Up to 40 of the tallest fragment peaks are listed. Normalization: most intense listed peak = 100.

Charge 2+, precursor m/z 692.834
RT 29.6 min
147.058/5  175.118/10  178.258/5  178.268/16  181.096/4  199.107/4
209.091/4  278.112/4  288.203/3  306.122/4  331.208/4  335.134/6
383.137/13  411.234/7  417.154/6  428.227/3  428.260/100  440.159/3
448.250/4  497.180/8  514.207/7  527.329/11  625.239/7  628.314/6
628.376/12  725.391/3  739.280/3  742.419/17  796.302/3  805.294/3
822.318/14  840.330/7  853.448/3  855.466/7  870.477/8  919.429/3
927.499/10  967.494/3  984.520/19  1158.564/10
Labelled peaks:
  175.12 y1 +R
  331.21 y3 +GV
  428.26 y4 +P
  527.33 y5 +V
  628.38 y6 +T
  742.42 y7 +N
  870.48 y8 +Q
  927.50 y9 +G
  984.52 y10 +G
  1158.56 y11 +C(+71.04)
  628.31 y12 2+ +P
  411.23 y4-NH3
  725.39 y7-NH3
  853.45 y8-NH3
  967.49 y10-NH3
  209.09 b2-H2O
  383.14 b3-H2O
  440.16 b4-H2O
  497.18 b5-H2O
  625.24 b6-H2O
  739.28 b7-H2O
  840.33 b8-H2O
  199.11 a2
  417.15 int. C(+71.04)GGQ
  514.21 int. PC(+71.04)GGQ
Suggested sequence: EPC(+71.04)GGQNTVPGVR
Certainty: high
Lower-ranked matches: none close
Mods: propionamide on C3; Formula: C56H93N19O20S; Calculated mass: 1383.6565 Da; Share of listed intensity explained: 77%; Protein: Hyaluronan and proteoglycan link protein 1 (HAPLN1, A0A096N6E3); Protein positions: 224-236; Order not fixed by the main ion series: G11-V12

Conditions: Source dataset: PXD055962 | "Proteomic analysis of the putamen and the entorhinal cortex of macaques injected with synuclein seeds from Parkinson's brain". Sample conditions: organism: Papio (baboon). The proteins were cleaved with trypsin. Fragmentation: HCD; instrument: Orbitrap Fusion Lumos.